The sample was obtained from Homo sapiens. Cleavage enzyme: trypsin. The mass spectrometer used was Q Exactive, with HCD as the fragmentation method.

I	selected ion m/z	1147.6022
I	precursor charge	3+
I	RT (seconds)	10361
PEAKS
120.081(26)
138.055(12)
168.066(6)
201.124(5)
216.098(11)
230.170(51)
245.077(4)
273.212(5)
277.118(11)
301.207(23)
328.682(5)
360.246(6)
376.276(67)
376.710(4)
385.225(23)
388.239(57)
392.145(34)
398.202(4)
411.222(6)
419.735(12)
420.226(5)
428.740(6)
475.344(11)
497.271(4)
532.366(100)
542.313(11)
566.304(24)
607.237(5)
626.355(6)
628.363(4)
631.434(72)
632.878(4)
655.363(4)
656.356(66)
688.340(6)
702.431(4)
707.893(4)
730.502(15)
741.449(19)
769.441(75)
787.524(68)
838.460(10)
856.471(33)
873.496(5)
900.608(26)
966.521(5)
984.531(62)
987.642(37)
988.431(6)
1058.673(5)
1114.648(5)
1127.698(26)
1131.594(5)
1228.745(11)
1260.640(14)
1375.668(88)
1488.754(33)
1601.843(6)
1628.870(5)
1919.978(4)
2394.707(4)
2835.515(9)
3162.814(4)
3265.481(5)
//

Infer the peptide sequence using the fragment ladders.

With a charge of 3+, the precursor at m/z 1147.6022 amounts to 3439.785 Da as a neutral molecule.

y ladder as read from the C-terminus, with water plus a proton (19.018) as the base:
y1 376.276: +357.258 = K(+229.16)
y2 475.344: +99.068 = V
y3 532.366: +57.022 = G
y4 631.434: +99.068 = V
y5 730.502: +99.068 = V
y6 787.524: +57.022 = G
y7 900.608: +113.084 = L/I
y8 987.642: +87.034 = S
y9 1058.673: +71.031 = A
MH+ minus the last y ion: 2382.12 = a stretch that the mass alone does not identify

b series (read from the N-terminus; start 1.007, a proton):
b1 301.207: +300.200 = A with the terminal +229.16
b2 388.239: +87.032 = S
b4 542.313: +154.074 = tentatively G + P, order unknown
b5 656.356: +114.043 = N
b6 769.441: +113.085 = L/I
b7 856.471: +87.030 = S
b8 984.531: +128.060 = Q
b9 1131.594: +147.063 = F
b10 1260.640: +129.046 = E
b11 1375.668: +115.028 = D
b12 1488.754: +113.086 = L/I
b13 1601.843: +113.089 = L/I
b(n) 1919.978: +318.135 = a stretch that the mass alone does not identify

Given the precursor mass, the b ion at 1919.978 and the y ion at 1058.673 break bonds that are 463.15 apart: a stretch that the mass alone does not identify

Putting the steps together: [TMT6plex]-AS<154.074>NLSQFEDLL<318.135><463.15>ASLGVVGVK[TMT6plex]. This is not a full sequence. Each L may be isoleucine.

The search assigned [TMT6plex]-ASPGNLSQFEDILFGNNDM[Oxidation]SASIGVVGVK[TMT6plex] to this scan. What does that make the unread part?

PG accounts for the 154.074 gap (calc. 154.074).
FGN accounts for the 318.135 gap (calc. 318.133).
NDM[Oxidation]S accounts for the 463.15 gap (calc. 463.137).
The whole peptide comes to 3439.770 Da, against 3439.785 measured.

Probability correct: 99%
Annotation:
y3	532.37
b11	1375.67
b6	769.44
y4	631.43
y6	787.52
y1	376.28
b5	656.36
b8	984.53
b2	388.24
whole tag	230.17
y8	987.64
internal FED	392.15
b12	1488.75
b7	856.47
imm. F	120.08
y10-18	1127.70
y7	900.61
b1	301.21
a6	741.45
y5	730.50
b10	1260.64
y2	475.34
b4	542.31
y11-64	1228.75
internal FE	277.12
internal SQ	216.10
b7-18	838.46
a2	360.25
b13	1601.84
a1	273.21
internal LS	201.12
y15-64	1628.87
y9	1058.67
b8-18	966.52
b9	1131.59
b16	1919.98
internal ED	245.08
a5	628.36